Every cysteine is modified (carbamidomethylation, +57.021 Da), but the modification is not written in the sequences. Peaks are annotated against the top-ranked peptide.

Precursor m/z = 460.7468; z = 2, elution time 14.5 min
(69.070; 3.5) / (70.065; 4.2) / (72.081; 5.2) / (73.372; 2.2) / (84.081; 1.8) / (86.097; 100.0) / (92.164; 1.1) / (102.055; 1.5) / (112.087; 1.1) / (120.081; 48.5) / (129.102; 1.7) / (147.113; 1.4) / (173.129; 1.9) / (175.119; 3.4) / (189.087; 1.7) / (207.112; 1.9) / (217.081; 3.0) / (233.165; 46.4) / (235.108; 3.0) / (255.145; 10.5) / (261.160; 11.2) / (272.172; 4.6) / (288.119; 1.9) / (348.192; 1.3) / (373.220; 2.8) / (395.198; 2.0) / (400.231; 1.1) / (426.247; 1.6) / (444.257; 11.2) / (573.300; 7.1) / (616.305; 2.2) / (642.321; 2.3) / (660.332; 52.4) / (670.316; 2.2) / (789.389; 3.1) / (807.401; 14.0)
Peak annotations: 70.065 is immonium P, 86.097 is immonium L/I, 102.055 is immonium E, 112.087 is immonium R-NH3, 120.081 is immonium F, 175.119 is y1, 189.087 is internal-SE-CO, 207.112 is internal-FS-CO, 217.081 is internal-SE, 233.165 is a2, 235.108 is internal-FS, 255.145 is y2-NH3, 261.160 is b2, 272.172 is y2, 288.119 is internal-SEA, 348.192 is b3, 373.220 is y3, 395.198 is y7-H2O²⁺, 426.247 is y4-H2O, 444.257 is y4, 573.300 is y5, 642.321 is y6-H2O, 660.332 is y6, 789.389 is y7-H2O, 807.401 is y7
Possible identities:
1) IFSEATPR: 0.99
Formula: C41H65N11O13
Precursor error: +2.9 ppm
Matched intensity: 93%
Bonds covered: 7 of 7
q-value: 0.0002
Source protein: NAD-dependent protein deacetylase sirtuin-2 (Sirt2, Q8VDQ8)
Location: 213-220
Taxon: Mus musculus
Neutral mass: 919.479 Da
Stretches of unproven order: none

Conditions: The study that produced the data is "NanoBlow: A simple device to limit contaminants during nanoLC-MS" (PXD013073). The origin of the sample is Mus musculus. Sample conditions: material: brain tryptic digest; dose: 500 ng peptide injected. Proteins were proteolysed with trypsin. Measured on Q Exactive (HCD).